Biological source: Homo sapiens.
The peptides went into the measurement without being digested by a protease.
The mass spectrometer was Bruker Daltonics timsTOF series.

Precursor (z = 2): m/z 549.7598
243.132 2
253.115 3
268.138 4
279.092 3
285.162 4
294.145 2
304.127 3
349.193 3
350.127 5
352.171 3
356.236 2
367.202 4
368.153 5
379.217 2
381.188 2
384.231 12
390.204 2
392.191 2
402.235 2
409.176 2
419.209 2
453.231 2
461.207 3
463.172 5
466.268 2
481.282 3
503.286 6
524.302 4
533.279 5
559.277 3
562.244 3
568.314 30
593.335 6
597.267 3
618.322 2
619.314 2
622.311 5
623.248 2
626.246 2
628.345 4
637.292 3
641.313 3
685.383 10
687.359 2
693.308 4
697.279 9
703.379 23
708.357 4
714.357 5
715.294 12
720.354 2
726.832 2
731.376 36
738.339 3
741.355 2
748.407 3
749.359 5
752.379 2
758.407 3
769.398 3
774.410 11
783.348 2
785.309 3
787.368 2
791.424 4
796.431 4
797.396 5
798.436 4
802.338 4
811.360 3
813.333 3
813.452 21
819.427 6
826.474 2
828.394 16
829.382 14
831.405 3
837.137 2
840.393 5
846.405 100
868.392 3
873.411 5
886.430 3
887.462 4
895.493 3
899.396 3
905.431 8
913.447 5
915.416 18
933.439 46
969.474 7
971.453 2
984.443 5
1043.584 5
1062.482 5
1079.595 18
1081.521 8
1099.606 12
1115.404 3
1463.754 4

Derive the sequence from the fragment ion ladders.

Since the precursor at m/z 549.7598 has charge 2+, its neutral mass is 1097.505 Da.

Here is the b series, read from the N-terminus and starting from a proton (1.007):
b2 285.162: +284.155 = a gap (could be Q + R, in either order)
b3 384.231: +99.069 = V
b4 481.282: +97.051 = P
b5 568.314: +87.032 = S
b6 731.376: +163.062 = Y
b7 846.405: +115.029 = D
b8 933.439: +87.034 = S
Taking water and the last b ion from MH+ leaves 147.06 = F

Sequence with mass gaps: (284.155 Da)VPSYDSF.

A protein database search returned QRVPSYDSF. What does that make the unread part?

Gap 284.155 -> QR (284.160)
Its calculated mass is 1097.514 Da, and the precursor gives 1097.505.

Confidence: 99%
Fragment ions: y2+ = 253.115 | y6+ = 715.294 | b2+ = 285.162 | b3+ = 384.231 | b4+ = 481.282 | b5+ = 568.314 | b6+ = 731.376 | b7+ = 846.405 | b8+ = 933.439 | y3-H2O+ = 350.127 | y6-H2O+ = 697.279 | b2-NH3+ = 268.138 | b3-NH3+ = 367.202 | b6-NH3+ = 714.357 | b7-H2O+ = 828.394 | b7-NH3+ = 829.382 | b8-H2O+ = 915.416 | a3+ = 356.236 | a6+ = 703.379 | a8+ = 905.431 | internal YD = 279.092 | internal PSYD = 463.172